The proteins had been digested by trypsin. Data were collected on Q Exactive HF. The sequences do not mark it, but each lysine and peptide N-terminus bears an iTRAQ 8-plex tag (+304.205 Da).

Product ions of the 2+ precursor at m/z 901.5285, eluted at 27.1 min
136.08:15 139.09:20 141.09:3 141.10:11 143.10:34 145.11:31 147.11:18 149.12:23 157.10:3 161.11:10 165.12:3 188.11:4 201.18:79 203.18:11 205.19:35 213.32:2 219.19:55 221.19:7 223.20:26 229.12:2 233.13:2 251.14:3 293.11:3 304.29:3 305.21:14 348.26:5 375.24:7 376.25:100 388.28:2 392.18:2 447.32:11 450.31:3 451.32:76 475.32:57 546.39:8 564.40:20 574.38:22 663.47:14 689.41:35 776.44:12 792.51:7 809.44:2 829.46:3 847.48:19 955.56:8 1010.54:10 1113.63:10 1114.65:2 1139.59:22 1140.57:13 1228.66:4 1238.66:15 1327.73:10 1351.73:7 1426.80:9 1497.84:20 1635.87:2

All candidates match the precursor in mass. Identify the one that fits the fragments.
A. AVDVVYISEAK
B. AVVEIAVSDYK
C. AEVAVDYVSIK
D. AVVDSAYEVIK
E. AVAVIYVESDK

D: AVVDSAYEVIK. The b and y ions that match come to 8 for A, 8 for B, 6 for C, 19 for D and 6 for E.

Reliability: near certain, 99%
Peak assignments: b1 at 376.25, y1 at 451.32, b2 at 475.32, b4 at 689.41, b8 at 1139.59, b3 at 574.38, y2 at 564.40, b6 at 847.48, b9 at 1238.66, imm. Y at 136.08, cleaved tag at 305.21, y3 at 663.47, b5 at 776.44, a2 at 447.32, b7 at 1010.54, y7 at 1113.63, y9 at 1327.73, y10 at 1426.80, y5 at 955.56, a3 at 546.39, b10 at 1351.73, y4 at 792.51, a1 at 348.26, y8 at 1228.66, int. YE at 293.11, b6-H2O at 829.46, int. EV at 229.12, int. YEV at 392.18